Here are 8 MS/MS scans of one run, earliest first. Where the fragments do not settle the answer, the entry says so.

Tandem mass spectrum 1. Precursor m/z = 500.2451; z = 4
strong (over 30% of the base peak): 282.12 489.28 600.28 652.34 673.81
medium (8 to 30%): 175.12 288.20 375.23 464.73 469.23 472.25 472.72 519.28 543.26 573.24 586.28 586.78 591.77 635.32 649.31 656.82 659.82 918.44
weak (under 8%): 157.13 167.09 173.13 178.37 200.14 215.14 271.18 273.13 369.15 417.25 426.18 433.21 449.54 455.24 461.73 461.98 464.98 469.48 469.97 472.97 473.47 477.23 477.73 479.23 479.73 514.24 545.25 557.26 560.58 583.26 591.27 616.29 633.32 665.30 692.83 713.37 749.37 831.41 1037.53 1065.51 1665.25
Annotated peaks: 175.12 y1 +R, 288.20 y2 +L, 375.23 y3 +S, 489.28 y4 +N, 652.34 y5 +Y, 656.82 y10++, 713.37 y11++ +L, 282.12 b2 +(cam)-SH, 369.15 b3 +S, 426.18 b4 +G, 573.24 b5 +F, 479.23 b8++ +LDR, 543.26 b9++ +Q, 600.28 b10++ +N, 673.81 b11++ +F, 449.54 b11+++, 271.18 y2-NH3, 472.25 y4-NH3, 635.32 y5-NH3, 918.44 y15-H2O++, 591.27 b10-H2O++, 591.77 b10-NH3++, 665.30 b11-NH3++, 433.21 int(GFLD), 514.24 int(DRQN)
Sequence: (cam)-SHSGFLDRQNFYNSLR [0.45]; or SH(cam)SGFLDRQNFYNSLR [0.30]
Same sequence; the site is what is uncertain.

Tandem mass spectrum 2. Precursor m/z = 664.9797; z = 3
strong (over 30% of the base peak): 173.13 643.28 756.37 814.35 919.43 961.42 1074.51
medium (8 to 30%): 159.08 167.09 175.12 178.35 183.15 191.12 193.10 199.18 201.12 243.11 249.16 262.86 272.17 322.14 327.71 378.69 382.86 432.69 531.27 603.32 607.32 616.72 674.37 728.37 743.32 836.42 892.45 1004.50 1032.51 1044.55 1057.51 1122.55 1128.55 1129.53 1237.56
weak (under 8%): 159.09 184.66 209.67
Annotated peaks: 175.12 y1 +R, 272.17 y2 +P, 531.27 y4 +C(cam)V, 743.32 y6 +DD(-h2o), 814.35 y7 +A, 961.42 y8 +F, 1074.51 y9 +I, 1237.56 y10 +Y, 643.28 b5, 322.14 b5++, 756.37 b6 +L, 378.69 b6++, 919.43 b7 +Y, 1032.51 b8 +I, 728.37 a6, 243.11 int(NQ)
Sequence: RDENQLYIFADD(-h2o)C(cam)VPR [0.45]; or RDENQLYIFAD(-h2o)DC(cam)VPR [0.45]
Same sequence; the site is what is uncertain.

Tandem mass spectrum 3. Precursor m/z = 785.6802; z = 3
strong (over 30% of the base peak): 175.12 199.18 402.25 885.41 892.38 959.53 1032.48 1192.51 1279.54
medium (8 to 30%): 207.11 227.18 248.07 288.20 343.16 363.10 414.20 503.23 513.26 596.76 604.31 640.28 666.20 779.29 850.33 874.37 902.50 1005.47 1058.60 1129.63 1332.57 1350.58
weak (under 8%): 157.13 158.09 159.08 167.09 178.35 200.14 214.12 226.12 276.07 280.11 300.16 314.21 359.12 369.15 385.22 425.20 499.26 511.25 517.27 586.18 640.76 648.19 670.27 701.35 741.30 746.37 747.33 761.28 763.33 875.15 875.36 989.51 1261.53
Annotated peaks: 175.12 y1 +R, 288.20 y2 +L, 402.25 y3 +N, 517.27 y4 +D, 604.31 y5 +S, 885.41 y8 +D(-h2o)SP, 1032.48 y9 +F, 1192.51 y10 +C(cam), 596.76 y10++, 1279.54 y11 +S, 640.28 y11++, 1350.58 y12 +A, 227.18 b2 +LI, 314.21 b3 +S, 763.33 b7, 892.38 b8 +E, 158.09 y1-NH3, 385.22 y3-NH3, 499.26 y4-H2O, 1261.53 y11-H2O, 1332.57 y12-H2O, 874.37 b8-H2O, 199.18 a2, 159.08 int(AS), 248.07 int(C(cam)S), 276.07 int(DC(cam)), 343.16 int(DNL), 363.10 int(SDC(cam))
Sequence: LISDC(cam)SSEIASC(cam)FD(-h2o)SPSDNLR [0.60]; or LISDC(cam)SSEIASC(cam)FDS(-h2o)PSDNLR [0.25]
Same sequence; the site is what is uncertain.

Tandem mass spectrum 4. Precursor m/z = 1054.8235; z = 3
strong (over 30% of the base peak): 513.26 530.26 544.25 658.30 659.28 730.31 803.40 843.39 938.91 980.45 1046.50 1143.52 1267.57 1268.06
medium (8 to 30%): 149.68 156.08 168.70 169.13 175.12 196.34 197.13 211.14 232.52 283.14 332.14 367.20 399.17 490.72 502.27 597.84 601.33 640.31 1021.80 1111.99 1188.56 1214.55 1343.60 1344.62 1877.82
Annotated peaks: 175.12 y1 +R, 544.25 y5, 659.28 y6 +D, 730.31 y7 +A, 843.39 y8 +L, 980.45 y9 +H, 490.72 y9++, 1143.52 y10 +Y, 1214.55 y11 +A, 1343.60 y12 +E, 938.91 y16++, 1111.99 y20++, 1267.57 y23++ +PLT, 1021.80 y28+++, 197.13 b2 +VP, 156.08 y3-H2O++, 169.13 a2, 211.14 int(PL), 367.20 int(PPTA), 530.26 int(PPTAY)
Sequence: VPPTAYPLTGSSDPC(cam)YIEAYHLADTND(-h2o)GR [0.25]; or VPPTAYPLTGSSDPC(cam)YIEAYHLADT(-h2o)NDGR [0.10]
Same sequence; the site is what is uncertain.

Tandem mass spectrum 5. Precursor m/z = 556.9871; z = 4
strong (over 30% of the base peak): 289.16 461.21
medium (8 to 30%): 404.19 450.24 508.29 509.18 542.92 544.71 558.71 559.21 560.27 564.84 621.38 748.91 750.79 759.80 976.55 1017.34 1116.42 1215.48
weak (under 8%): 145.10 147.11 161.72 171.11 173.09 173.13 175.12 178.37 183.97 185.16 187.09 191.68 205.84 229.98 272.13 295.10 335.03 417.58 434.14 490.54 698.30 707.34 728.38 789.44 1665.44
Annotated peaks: 175.12 y1 +R, 289.16 y2 +N, 404.19 y3 +D, 461.21 y4 +G, 560.27 y5 +V, 707.34 y6 +F, 171.11 b2 +GI, 1017.34 b9, 1116.42 b10 +V, 1215.48 b11 +V, 272.13 y2-NH3
Sequence: GILGYTEDDVVSTDFVGDNR + an iron(III) ion in place of three protons (+52.911 Da) (site open) [0.90]

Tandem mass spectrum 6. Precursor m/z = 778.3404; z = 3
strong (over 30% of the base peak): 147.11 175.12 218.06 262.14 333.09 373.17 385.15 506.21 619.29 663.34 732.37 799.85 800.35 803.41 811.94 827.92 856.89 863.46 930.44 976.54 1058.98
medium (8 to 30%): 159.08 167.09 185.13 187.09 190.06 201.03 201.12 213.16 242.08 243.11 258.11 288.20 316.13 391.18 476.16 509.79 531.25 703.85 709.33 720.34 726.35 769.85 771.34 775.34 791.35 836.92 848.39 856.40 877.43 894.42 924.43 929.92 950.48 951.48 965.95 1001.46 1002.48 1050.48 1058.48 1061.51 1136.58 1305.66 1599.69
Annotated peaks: 147.11 y1 +K, 262.14 y2 +D, 391.18 y3 +E, 506.21 y4 +D, 619.29 y5 +L, 732.37 y6 +I, 803.41 y7 +A, 950.48 y8 +F, 771.34 y13++, 799.85 y14++ +G, 856.40 y15++ +I, 929.92 y16++ +F, 1058.48 y19++ +DAA, 218.06 b2 +GC(cam), 333.09 b3 +D, 373.17 y3-H2O, 187.09 y3-H2O++, 1061.51 y9-NH3, 190.06 a2, 258.11 int(DAA), 800.35 y14++ 13C, 951.48 y8 13C, 1058.98 y19++ 13C
Sequence: GC(cam)DAAFIGPNDDQFAILDEDK with a sodium ion in place of a proton (+21.982 Da); the site is not settled [0.90]

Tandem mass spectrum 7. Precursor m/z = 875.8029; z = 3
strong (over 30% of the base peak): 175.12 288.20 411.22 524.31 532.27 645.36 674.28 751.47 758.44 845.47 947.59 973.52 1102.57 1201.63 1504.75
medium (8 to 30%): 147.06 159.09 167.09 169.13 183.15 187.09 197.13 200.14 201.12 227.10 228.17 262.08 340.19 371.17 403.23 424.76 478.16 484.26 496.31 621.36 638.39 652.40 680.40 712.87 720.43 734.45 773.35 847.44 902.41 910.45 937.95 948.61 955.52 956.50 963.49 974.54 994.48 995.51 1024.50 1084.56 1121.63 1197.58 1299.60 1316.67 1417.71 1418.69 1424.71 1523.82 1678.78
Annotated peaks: none
Sequence: no reliable match

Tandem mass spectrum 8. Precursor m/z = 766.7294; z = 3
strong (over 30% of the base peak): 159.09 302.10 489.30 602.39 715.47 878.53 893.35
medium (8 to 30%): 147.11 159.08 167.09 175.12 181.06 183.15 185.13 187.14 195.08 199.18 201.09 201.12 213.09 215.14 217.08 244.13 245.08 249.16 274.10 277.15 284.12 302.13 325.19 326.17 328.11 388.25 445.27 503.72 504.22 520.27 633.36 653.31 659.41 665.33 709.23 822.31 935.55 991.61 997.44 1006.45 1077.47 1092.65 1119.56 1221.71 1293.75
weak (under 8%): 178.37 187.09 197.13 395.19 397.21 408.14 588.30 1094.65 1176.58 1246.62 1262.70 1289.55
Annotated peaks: 147.11 y1 +K, 388.25 y4 +AAV, 489.30 y5 +T, 602.39 y6 +I, 715.47 y7 +I, 878.53 y8 +Y, 991.61 y9 +I, 1092.65 y10 +T, 1221.71 y11 +E, 245.08 b2 +DE, 408.14 b3 +Y, 709.23 b5 +DE(cam), 822.31 b6 +L, 893.35 b7 +A, 1006.45 b8 +L, 1077.47 b9 +A, 1289.55 b11-H2O, 217.08 a2, 185.13 int(LA), 187.14 int(TI-CO), 197.13 int(TI-H2O), 201.09 int(AE), 215.14 int(TI), 244.13 int(TAA), 249.16 int(IY-CO), 274.10 int(DE(cam)-CO), 277.15 int(IY), 284.12 int(AET-H2O), 302.10 int(DE(cam)), 302.13 int(AET)
Sequence: DEYDE(cam)LALAETIYIITAAVK [0.40]; or DEYD(cam)ELALAETIYIITAAVK [0.15]; or (cam)-DEYDELALAETIYIITAAVK [0.10]; or DE(cam)YDELALAETIYIITAAVK [0.05]
Same sequence; the site is what is uncertain.

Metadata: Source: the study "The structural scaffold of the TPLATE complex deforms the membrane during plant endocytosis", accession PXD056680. The origin of the sample is Arabidopsis thaliana. The study determines the structure and flexibility of the plant TPLATE endocytic complex by integrative structural approaches including crosslinking mass spectrometry. Purified TPLATE complex crosslinked with DSSO in solution, reduced, alkylated, Trypsin/LysC digested; nanoLC on 50 cm μPAC C18 column, Orbitrap Fusion Lumos data-dependent acquisition with stepped HCD. Proteins were proteolysed with trypsin.